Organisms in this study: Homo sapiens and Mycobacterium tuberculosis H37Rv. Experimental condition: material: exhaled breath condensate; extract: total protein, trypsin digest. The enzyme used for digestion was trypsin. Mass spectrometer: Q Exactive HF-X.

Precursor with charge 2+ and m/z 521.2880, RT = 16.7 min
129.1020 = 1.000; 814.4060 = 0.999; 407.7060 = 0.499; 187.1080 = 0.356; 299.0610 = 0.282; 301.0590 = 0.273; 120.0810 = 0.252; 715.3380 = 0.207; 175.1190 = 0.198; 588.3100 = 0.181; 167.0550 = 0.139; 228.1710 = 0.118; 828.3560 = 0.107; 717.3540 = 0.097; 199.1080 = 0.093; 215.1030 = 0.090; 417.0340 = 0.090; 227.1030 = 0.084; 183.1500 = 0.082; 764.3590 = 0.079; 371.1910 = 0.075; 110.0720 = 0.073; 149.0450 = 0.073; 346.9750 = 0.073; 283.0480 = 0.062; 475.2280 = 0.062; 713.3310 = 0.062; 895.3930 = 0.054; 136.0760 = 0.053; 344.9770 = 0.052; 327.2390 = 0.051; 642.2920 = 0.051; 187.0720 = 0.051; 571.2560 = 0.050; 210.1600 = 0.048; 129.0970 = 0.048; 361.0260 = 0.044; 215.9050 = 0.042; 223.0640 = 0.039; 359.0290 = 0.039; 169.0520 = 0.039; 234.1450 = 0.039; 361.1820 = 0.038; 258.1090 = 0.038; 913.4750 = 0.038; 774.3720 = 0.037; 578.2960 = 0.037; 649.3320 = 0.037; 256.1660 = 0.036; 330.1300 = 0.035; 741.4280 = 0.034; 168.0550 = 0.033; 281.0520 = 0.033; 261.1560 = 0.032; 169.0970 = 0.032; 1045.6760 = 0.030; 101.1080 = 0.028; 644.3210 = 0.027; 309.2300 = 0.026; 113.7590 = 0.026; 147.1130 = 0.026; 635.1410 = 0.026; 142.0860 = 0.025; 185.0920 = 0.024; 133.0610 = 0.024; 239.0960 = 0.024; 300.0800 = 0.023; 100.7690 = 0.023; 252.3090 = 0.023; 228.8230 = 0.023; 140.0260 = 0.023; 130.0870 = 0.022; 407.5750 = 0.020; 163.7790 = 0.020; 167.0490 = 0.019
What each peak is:
ion	m/z
y1	175.12
y3	361.18
y4	475.23
y5	588.31
y6	717.35
y7	814.41
y7^2	407.71
y8	913.48
b2	228.17
b2-H2O	210.16
a1	101.11
Top candidate: KVPEINADR, almost certain, 99%
Mods: none
Elemental formula: C44H76N14O15
Calculated monoisotopic mass: 1040.5615 Da
Precursor mass error: -0.0 ppm
Bonds covered: 7 of 8
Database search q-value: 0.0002
Taxon: Mycobacterium tuberculosis
Measured neutral mass: 1040.561 Da
Order not shown by the fragments: A7-D8
Looks chimeric with: DVDAAYM(ox)NK (2+, m/z 521.73): y1 147.11, b2 215.10, y2 261.16, b3 330.13, y4 571.26, y5 642.29, y6 713.33, y7 828.36